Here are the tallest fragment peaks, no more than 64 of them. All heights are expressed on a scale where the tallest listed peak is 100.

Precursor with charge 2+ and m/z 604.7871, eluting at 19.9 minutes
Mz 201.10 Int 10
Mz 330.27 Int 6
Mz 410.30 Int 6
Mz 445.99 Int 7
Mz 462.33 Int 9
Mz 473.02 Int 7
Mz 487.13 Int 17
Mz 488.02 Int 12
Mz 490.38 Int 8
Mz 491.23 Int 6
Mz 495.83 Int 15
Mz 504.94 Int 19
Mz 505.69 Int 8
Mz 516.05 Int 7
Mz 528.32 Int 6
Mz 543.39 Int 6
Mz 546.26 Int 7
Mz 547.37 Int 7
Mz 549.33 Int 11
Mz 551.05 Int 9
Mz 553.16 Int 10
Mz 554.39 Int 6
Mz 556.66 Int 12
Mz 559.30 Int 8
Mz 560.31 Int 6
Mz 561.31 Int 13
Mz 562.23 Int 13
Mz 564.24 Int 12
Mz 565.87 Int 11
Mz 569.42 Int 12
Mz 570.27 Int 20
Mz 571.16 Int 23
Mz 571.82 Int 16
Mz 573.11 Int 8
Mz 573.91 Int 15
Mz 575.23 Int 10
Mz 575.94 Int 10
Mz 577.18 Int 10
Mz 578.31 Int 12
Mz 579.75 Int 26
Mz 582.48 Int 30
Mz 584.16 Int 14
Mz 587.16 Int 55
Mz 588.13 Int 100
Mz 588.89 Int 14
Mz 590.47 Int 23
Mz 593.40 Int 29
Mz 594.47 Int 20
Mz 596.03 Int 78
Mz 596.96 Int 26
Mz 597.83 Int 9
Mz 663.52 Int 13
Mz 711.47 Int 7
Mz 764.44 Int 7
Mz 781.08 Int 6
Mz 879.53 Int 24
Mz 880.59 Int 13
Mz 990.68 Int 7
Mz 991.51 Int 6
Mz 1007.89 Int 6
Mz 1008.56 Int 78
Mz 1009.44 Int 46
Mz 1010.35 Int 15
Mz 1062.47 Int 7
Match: TVEDTNSN(deam)SIK 95%
Molecular formula: C48H81N13O23; Precursor mass error: +2.3 ppm; Share of listed intensity explained: 31%; Cleavages seen: 7 of 10; Residues whose order the peaks leave open: T1-V2, N8-I10
Fragment matches: 201.10 b_2+, 462.33 y_4+, 504.94 y_9++, 528.32 b_5-H2O+, 546.26 b_5+, 549.33 y_5+, 596.03 prec-H2O++, 663.52 y_6+, 764.44 y_7+, 879.53 y_8+, 880.59 y_8+ M+1, 1008.56 y_9+, 1009.44 y_9+ M+1, 1062.47 b_10+

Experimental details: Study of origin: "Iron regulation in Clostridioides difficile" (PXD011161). The sample under study is from Clostridioides difficile 050-P50-2011. Sample conditions: material: cells (cytoplasmic proteome); genotype: wild type; treatment: low iron; dose: 0.2 µM iron; time: exponential growth phase; medium: Clostridium difficile minimal medium (CDMM). Protease: trypsin. Instrument: LTQ Orbitrap Elite, CID. Expect fragment mass errors of up to 0.5 m/z.